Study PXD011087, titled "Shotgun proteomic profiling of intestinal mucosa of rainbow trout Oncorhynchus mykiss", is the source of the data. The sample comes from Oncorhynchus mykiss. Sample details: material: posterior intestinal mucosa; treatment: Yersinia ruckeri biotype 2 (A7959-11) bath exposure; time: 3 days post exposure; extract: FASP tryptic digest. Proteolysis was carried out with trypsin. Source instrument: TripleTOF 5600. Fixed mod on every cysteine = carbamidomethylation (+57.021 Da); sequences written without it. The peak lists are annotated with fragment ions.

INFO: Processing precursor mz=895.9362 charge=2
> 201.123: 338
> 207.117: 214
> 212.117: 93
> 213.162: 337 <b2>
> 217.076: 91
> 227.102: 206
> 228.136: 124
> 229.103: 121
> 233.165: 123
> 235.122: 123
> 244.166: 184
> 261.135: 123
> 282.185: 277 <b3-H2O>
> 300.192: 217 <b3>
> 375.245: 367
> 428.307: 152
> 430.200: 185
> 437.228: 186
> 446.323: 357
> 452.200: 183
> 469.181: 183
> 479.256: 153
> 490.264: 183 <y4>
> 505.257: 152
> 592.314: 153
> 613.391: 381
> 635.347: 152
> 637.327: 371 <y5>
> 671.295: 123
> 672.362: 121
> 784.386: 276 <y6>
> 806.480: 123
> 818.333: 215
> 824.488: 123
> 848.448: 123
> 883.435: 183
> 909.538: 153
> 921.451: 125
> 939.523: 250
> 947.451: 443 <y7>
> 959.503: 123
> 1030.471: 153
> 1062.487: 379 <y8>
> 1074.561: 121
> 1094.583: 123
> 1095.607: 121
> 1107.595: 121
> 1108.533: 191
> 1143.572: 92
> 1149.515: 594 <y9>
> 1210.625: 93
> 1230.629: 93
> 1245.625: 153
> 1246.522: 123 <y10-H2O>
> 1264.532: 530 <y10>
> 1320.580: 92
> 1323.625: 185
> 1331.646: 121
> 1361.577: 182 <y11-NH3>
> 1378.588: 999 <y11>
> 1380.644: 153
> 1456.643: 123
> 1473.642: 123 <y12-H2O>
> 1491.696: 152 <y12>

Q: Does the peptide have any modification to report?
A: No modification to report.

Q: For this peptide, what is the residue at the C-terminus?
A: R, arginine.

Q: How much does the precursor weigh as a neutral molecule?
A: First m/z − 1.00728, then × 2: 1789.858 Da.

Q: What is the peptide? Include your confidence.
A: VLSLNDSDYFFDSLR
Chance of being right: 0.99

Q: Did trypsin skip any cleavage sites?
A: The peptide contains none.